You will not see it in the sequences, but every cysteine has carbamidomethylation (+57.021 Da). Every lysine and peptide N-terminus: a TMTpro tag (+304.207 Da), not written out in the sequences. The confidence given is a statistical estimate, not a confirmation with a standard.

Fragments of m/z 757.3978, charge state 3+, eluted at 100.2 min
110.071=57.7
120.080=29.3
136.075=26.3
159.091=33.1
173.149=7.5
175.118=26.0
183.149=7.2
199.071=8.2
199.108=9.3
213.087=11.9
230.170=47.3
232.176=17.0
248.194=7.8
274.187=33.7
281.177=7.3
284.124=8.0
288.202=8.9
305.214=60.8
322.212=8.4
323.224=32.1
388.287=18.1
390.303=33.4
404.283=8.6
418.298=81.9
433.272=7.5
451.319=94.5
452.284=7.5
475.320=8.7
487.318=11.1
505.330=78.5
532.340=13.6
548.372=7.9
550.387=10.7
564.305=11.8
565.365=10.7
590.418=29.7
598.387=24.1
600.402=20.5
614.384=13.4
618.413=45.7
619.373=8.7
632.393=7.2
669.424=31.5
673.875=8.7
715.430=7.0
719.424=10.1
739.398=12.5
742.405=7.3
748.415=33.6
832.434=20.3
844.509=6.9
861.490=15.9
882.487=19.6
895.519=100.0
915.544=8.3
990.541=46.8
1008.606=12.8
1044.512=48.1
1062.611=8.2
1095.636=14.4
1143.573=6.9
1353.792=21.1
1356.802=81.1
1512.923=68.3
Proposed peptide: GAVSELEHVPDAVLCDVR (prob. 99%)
Molecular formula: C91[13C]7H161N25[15N]2O32S
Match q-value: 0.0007
From protein: F-box/WD repeat-containing protein 8 (Fbxw8, Q8BIA4)
Protein positions: 200-217
Precursor neutral mass: 2269.172 Da
Residues the ladder does not order: G1-A2, L6-E7, P10-D11, A12-D16
Interpreted peaks: 305.214 = cleaved tag, 110.071 = imm. H, 1044.512 = y9+, 990.541 = b7+, 274.187 = y2+, 748.415 = b5+, 175.118 = y1+, 832.434 = y7+, 532.340 = b3+, 564.305 = b8++, 619.373 = b4+, 284.124 = PDA internal, 433.272 = b2+, 1143.573 = y10+
Probably co-isolated: ISLPEAFK/2 at m/z 756.97, with 451.319 = y1+, 505.330 = b2+, 598.387 = y2+, 618.413 = b3+, 669.424 = y3+, 844.509 = b5+, 895.519 = y5+, 915.544 = b6+, 1008.606 = y6+, 1062.611 = b7+, 1095.636 = y7+

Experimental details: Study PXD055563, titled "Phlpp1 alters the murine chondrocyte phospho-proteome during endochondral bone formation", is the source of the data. Taxonomy: Mus musculus. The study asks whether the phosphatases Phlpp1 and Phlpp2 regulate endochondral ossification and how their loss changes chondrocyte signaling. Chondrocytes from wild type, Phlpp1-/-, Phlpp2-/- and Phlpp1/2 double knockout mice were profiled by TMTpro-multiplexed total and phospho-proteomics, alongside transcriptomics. Sample details: material: chondrocytes; extract: total protein (unenriched); fraction: 04. Proteins were subjected to digestion with trypsin. Acquisition instrument: Orbitrap Fusion Lumos.